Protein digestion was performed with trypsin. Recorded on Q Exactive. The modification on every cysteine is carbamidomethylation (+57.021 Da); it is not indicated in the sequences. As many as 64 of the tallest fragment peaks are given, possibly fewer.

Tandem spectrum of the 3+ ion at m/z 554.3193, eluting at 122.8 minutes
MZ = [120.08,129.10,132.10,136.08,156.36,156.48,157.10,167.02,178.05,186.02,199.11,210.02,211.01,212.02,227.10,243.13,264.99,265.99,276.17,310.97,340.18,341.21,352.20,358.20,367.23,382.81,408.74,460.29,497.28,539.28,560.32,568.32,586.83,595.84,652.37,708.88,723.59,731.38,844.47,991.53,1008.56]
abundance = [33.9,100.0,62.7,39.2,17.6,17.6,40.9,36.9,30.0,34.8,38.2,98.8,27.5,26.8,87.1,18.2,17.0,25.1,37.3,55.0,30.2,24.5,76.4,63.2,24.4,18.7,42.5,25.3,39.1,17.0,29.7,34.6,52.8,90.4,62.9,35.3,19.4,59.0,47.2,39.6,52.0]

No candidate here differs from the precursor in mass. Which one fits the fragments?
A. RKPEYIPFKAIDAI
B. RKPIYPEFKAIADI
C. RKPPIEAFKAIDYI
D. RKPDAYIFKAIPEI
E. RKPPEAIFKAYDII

Which one? D, RKPDAYIFKAIPEI. b and y ions that find a matching peak: 1 for A, 1 for B, 1 for C, 10 for D and 2 for E.

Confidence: 0.99
Annotated peaks: [(595.84, "b10(2+)"), (227.10, "internal-PE"), (358.20, "y3"), (652.37, "b11(2+)"), (132.10, "y1"), (731.38, "b6"), (586.83, "b10-H2O(2+)"), (844.47, "b7"), (991.53, "b8"), (136.08, "imm. Y"), (497.28, "b4"), (199.11, "internal-PE-CO"), (276.17, "internal-FK"), (568.32, "b5"), (120.08, "imm. F"), (340.18, "y3-H2O"), (560.32, "b9(2+)"), (460.29, "internal-IFKA"), (243.13, "y2-H2O")]